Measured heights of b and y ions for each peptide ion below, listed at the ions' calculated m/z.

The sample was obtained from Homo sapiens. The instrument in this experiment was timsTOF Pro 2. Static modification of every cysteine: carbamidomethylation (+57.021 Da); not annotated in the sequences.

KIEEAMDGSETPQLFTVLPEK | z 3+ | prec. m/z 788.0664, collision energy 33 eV
242.19/62 [b2]
276.16/376 [y2]
371.23/79 [b3]
373.21/668 [y3]
417.24/592 [y7 2+]
481.22/225 [b9 2+]
486.29/351 [y4]
500.27/317 [b4]
545.74/494 [b10 2+]
571.31/286 [b5]
585.36/438 [y5]
586.34/999 [y10 2+]
596.26/920 [b11 2+]
636.86/384 [y11 2+]
686.41/281 [y6]
702.35/342 [b6]
708.82/345 [b13 2+]
765.36/208 [b14 2+]
817.38/334 [b7]
833.48/553 [y7]
838.90/286 [b15 2+]
874.40/404 [b8]
889.42/320 [b16 2+]
938.95/351 [b17 2+]
946.56/219 [y8]
961.43/160 [b9]
1074.62/233 [y9]
1090.47/171 [b10]
1171.67/455 [y10]
1191.52/544 [b11]
1272.72/281 [y11]
1545.82/174 [y14]

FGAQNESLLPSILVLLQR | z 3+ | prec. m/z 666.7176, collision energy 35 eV
303.18/201 [y2]
404.19/56 [b4]
416.26/218 [y3]
519.84/999 [y9 2+]
529.35/353 [y4]
628.41/297 [y5]
734.31/54 [b7]
741.50/597 [y6]
847.39/376 [b8]
854.58/238 [y7]
941.61/275 [y8]
960.48/115 [b9]
1038.67/172 [y9]

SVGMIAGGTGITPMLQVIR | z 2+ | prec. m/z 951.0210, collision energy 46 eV
244.13/731 [b3]
375.17/700 [b4]
488.25/287 [b5]
515.33/429 [y4]
559.29/310 [b6]
616.31/509 [b7]
673.33/463 [b8]
774.38/280 [b9]
831.40/276 [b10]
856.51/314 [y7]
944.49/417 [b11]
957.55/999 [y8]
1045.53/276 [b12]
1070.64/145 [y9]
1127.66/539 [y10]
1142.59/234 [b13]
1228.71/280 [y11]
1285.73/302 [y12]
1342.75/364 [y13]
1413.79/241 [y14]
1526.87/188 [y15]

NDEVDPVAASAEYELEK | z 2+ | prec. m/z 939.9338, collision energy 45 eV
230.08/900 [b2]
359.12/383 [b3]
389.24/588 [y3]
458.19/836 [b4]
573.22/645 [b5]
670.27/999 [b6]
681.35/460 [y5]
769.34/836 [b7]
810.39/872 [y6]
840.37/503 [b8]
881.43/708 [y7]
911.41/248 [b9]
968.46/574 [y8]
1039.49/545 [y9]
1110.53/701 [y10]
1209.60/432 [y11]
1306.65/893 [y12]
1421.68/475 [y13]